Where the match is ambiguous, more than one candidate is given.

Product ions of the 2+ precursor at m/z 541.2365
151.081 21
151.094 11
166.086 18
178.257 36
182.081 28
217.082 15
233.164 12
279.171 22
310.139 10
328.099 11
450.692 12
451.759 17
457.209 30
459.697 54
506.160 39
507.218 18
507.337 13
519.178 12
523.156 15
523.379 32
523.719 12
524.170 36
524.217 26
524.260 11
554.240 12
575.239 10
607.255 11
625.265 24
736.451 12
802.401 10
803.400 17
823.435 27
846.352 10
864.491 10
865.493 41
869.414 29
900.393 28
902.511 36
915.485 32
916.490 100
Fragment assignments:
y1: 182.081
y2: 310.139
y3: 457.209
b6-H2O: 607.255
b6: 625.265
b8: 900.393
Proposed peptides: {"GFM(ox)TTAFQY": "90%"}
Modifications: oxidation on M3
Chemical formula: C50H68N10O15S
Monoisotopic mass: 1080.4586 Da
Backbone bonds with an ion: 3 of 8
From protein: Cathepsin S (CTSS, P25774)
Position in protein: 183-191
Taxon: Homo sapiens
Observed mass: 1080.458 Da
Order not shown by the fragments: G1-A6

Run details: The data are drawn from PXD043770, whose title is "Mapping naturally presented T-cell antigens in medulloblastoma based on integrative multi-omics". The sample analysed here came from Homo sapiens. Experimental condition: material: brain tumor tissue; clinical group: medulloblastoma; extract: HLA class I immunoprecipitation (W6/32). No protease step here; the peptides were measured undigested. Acquisition details: instrument Orbitrap Fusion Lumos, fragmentation CID.